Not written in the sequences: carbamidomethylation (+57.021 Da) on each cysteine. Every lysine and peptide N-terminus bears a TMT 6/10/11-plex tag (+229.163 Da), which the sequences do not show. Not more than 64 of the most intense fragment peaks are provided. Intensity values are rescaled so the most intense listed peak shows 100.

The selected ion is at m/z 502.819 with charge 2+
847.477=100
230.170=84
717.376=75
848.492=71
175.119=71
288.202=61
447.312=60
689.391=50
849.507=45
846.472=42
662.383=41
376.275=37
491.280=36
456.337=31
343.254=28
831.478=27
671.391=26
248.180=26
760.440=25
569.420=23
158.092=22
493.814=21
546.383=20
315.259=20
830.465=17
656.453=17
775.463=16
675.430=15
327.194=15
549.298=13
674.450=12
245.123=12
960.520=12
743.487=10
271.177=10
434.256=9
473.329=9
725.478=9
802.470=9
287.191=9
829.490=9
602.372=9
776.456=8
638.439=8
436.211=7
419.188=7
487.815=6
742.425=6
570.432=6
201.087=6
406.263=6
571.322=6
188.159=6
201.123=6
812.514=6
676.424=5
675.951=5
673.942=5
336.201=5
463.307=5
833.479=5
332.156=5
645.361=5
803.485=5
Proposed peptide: LLISSSR
ID confidence: doubtful
Not ruled out: LILSSSR - doubtful; LLLSSSR - doubtful
The sequence fits with Ile and with Leu.
Observed mass: 1003.623 Da
Fragment ions under the best match: cleaved tag (230.170), y_1 (175.119), y_6 (662.383), b_2 (456.337), b_1 (343.254), b_3 (569.420), y_1-NH3 (158.092), precursor-H2O++ (493.814), a_1 (315.259), b_4 (656.453), y_5 (549.298), y_2-NH3 (245.123), b_5 (743.487), b_5-H2O (725.478), b_4-H2O (638.439), y_4 (436.211), y_4-NH3 (419.188), b_6-H2O (812.514), y_3-NH3 (332.156), y_6-NH3 (645.361)

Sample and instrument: The specimen is from Arabidopsis thaliana. Sample conditions: material: seedling. Protease used: trypsin. Instrument: Q Exactive, HCD.